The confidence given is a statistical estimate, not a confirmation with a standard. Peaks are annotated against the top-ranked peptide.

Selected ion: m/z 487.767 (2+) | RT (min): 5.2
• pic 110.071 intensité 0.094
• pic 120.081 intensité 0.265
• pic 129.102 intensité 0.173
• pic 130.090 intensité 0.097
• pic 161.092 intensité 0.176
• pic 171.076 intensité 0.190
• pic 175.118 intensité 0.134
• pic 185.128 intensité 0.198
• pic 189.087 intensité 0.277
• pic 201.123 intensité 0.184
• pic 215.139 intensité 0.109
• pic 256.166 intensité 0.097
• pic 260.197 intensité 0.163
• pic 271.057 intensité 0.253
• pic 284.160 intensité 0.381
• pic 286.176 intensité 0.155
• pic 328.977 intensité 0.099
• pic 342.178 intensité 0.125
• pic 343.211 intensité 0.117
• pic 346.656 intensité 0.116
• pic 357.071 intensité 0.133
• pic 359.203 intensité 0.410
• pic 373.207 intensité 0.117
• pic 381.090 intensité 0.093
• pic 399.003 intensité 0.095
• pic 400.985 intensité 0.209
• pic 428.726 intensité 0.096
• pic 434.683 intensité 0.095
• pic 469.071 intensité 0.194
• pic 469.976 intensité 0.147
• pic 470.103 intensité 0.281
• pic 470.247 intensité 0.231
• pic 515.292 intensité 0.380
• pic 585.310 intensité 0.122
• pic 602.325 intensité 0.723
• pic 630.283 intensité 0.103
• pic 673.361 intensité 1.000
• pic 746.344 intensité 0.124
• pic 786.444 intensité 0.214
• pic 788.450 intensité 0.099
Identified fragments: 175.118: y1 +R; 673.361: y5; 786.444: y6 +L; 189.087: b2 +TS; 428.726: y7-NH3++; 171.076: b2-H2O; 284.160: b3-H2O; 161.092: a2
Suggested sequence: TSLEQQLR
Match confidence: 0.90
Modified residues: none; Formula: C40H71N13O15; Intensity explained: 30%; Source protein: Kinesin-like kinetochore motor protein CENP-meta (cmet, Q9NCG0); Residues: 1760-1767; Order taken from the database: T1-S2, E4-L7

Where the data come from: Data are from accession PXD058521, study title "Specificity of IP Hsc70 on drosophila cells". This sample is of Drosophila melanogaster origin. Immunoprecipitation with anti-Hsc70-4 or control rabbit IgG, elution in Laemmli buffer, SPE cleanup, on-bead trypsin digestion, nanoLC-MS/MS on a Vanquish Neo LC coupled to an Astral mass spectrometer. Recorded for this sample: material: cells. The sample was digested using trypsin. Dissociation method: HCD.